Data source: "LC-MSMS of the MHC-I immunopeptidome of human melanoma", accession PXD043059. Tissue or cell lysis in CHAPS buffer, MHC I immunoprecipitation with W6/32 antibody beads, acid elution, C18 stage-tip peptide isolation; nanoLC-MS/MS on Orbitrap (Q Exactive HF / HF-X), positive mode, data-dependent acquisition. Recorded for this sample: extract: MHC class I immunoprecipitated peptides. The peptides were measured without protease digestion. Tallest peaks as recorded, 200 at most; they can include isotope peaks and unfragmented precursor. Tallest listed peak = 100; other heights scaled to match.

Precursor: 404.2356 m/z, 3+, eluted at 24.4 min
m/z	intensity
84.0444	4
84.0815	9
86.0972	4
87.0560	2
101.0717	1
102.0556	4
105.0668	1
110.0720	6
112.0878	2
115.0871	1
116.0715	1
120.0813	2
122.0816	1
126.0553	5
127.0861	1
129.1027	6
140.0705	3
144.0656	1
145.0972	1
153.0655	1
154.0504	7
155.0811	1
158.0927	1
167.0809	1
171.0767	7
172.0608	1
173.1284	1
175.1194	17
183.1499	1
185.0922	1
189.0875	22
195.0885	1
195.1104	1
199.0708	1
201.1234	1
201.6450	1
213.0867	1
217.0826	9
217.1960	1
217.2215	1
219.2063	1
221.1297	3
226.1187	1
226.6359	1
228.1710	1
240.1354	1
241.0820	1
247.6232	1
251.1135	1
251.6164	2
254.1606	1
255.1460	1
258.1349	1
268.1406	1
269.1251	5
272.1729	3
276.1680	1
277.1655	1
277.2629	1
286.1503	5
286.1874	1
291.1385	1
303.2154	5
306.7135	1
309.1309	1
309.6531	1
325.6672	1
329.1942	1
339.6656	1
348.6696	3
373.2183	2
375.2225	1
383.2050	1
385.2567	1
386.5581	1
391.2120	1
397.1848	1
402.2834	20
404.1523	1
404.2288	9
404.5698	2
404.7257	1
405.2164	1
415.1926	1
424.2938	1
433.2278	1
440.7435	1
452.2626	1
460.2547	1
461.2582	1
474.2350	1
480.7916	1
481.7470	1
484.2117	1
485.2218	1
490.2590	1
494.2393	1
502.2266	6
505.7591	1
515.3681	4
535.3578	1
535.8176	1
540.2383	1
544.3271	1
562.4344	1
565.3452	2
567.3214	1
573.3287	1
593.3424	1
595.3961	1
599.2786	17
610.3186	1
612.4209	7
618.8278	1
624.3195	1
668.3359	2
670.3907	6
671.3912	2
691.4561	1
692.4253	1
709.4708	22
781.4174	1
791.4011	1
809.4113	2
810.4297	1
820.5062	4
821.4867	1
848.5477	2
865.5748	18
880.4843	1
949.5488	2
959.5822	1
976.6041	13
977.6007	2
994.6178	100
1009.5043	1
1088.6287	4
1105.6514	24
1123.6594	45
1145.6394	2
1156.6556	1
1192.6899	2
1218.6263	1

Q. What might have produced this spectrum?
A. SEERPPIVKR - confident, 99%

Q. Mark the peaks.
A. 84.04 -> E-H2O immonium, 84.08 -> K-NH3 immonium, 86.10 -> L/I immonium, 102.06 -> E immonium, 112.09 -> R-NH3 immonium, 158.09 -> y(1)-NH3+, 175.12 -> y(1)+, 189.09 -> a(2)+, 199.07 -> b(2)-H2O+, 201.65 -> y(3)++, 217.08 -> b(2)+, 228.17 -> VK internal, 251.62 -> b(4)++, 254.16 -> RP internal, 268.14 -> ER-H2O internal, 286.15 -> ER internal, 286.19 -> y(2)-NH3+, 291.14 -> b(5)-H2O++, 303.22 -> y(2)+, 306.71 -> y(5)++, 339.67 -> b(6)-H2O++, 348.67 -> b(6)++, 375.22 -> y(9)+++, 383.21 -> ERP internal, 385.26 -> y(3)-NH3+, 397.18 -> EER-H2O internal, 402.28 -> y(3)+, 415.19 -> EER internal, 474.24 -> a(4)+, 484.21 -> b(4)-H2O+, 502.23 -> b(4)+, 515.37 -> y(4)+, 535.36 -> PPIVK internal, 595.40 -> y(5)-NH3+, 599.28 -> b(5)+, 612.42 -> y(5)+, 709.47 -> y(6)+, 781.42 -> a(7)+, 791.40 -> b(7)-H2O+, 809.41 -> b(7)+, 848.55 -> y(7)-NH3+, 865.57 -> y(7)+, 976.60 -> y(8)-H2O+, 977.60 -> y(8)-H2O+ 13C, 994.62 -> y(8)+, 1105.65 -> y(9)-H2O+, 1123.66 -> y(9)+